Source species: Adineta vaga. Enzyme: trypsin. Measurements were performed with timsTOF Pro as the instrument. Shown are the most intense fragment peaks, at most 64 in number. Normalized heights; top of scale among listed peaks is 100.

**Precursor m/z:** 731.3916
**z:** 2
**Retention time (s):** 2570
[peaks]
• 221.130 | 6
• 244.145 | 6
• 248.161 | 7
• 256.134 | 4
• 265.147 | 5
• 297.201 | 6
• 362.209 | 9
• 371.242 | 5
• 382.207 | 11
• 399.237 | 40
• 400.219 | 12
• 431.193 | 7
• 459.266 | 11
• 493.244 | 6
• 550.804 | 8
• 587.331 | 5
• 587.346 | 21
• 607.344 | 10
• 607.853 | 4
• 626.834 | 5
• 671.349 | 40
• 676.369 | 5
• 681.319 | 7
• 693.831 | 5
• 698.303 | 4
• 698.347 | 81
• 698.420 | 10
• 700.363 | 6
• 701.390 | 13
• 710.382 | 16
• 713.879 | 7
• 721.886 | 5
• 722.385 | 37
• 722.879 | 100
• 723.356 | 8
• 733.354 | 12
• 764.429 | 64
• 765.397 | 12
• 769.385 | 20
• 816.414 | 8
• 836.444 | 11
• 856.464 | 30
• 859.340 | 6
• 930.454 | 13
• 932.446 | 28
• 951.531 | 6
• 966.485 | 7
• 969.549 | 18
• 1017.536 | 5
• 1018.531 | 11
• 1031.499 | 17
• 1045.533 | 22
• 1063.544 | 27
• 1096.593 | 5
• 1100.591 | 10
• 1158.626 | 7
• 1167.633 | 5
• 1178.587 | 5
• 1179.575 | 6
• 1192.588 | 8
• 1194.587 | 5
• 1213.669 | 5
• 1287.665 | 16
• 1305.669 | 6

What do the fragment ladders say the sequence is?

The 2+ precursor at m/z 731.3916 corresponds to a neutral mass of 1460.769 Da.

The y-ion series, read from the C-terminus, with a start of 19.018 (water plus a proton):
y ion 764.429: +745.411 = an unresolved gap
y ion 966.485: +202.056 = possibly D + S (order not shown)
y ion 1063.544: +97.059 = P
y ion 1192.588: +129.044 = E
y ion 1305.669: +113.081 = L/I
Interval from the last y ion to the full peptide (MH+): 156.11 = R

b ions in order from the N-terminus, measured from a proton (1.007):
b ion 399.237: +398.230 = an unresolved gap
b ion 698.347: +299.110 = an unresolved gap
b ion 769.385: +71.038 = A
b ion 932.446: +163.061 = Y
b ion 1045.533: +113.087 = L/I
b ion 1158.626: +113.093 = L/I
b ion 1287.665: +129.039 = E
From the final b ion to the whole peptide (MH+ minus water): 156.10 = R

Combined: RLEP{202.056}AYLLER. These steps give only the mass of each gap. Each L may be isoleucine.

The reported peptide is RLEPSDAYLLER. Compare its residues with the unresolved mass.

SD weighs 202.059, for the gap of 202.056.
Its calculated mass is 1460.762 Da, and the precursor gives 1460.769.

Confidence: 0.99
Annotated peaks: a3 (371.24); b3-17 (382.21); b3 (399.24); y3-17 (400.22); y5-17 (676.37); b6-17 (681.32); b6 (698.35); parent-18^2 (722.39); parent-17^2 (722.88); y6 (764.43); b7 (769.39); b8 (932.45); y8 (966.49); a9 (1017.54); b9 (1045.53); y9 (1063.54); b10 (1158.63); y10 (1192.59); b11 (1287.67); y11 (1305.67)
Apparently also in the isolation window: GPEFTNDNPLETK, 2+, precursor 731.35. Ions: y2 (248.16); b4 (431.19); y7 (816.41); y8 (930.45); y9 (1031.50)